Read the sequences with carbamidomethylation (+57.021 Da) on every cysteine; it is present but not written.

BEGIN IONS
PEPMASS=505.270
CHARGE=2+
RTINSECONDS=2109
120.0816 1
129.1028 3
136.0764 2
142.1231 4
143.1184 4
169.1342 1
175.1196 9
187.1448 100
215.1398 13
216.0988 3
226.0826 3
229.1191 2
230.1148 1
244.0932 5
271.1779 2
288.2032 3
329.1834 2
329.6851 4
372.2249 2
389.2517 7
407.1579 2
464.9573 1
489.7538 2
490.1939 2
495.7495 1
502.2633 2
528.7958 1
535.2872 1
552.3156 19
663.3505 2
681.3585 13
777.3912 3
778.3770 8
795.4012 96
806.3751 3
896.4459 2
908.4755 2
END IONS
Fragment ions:
ion	m/z
a2	187.14
y6	795.40
y4	552.32
y5	681.36
b2	215.14
y1	175.12
y6-NH3	778.38
y3	389.25
internal-NE	244.09
internal-NE-CO	216.10
y6-H2O	777.39
y2	288.20
internal-NE-H2O	226.08
imm. Y	136.08
y5-H2O	663.35
y2-NH3	271.18
internal-NEY	407.16
y3-NH3	372.22
b3	329.18
y4-NH3	535.29
Proposed peptide: TINEYTIR, 99%
Modifications: none; Chemical formula: C44H72N12O15; Calculated monoisotopic mass: 1008.5240 Da; Explained intensity: 88%; Backbone bonds with an ion: 6 of 7; Source protein: DNA polymerase beta (POLB, P06746); Measured neutral mass: 1008.525 Da; Order taken from the database: T1-I2

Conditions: Source organism: Homo sapiens. The peptide ions were fragmented by HCD.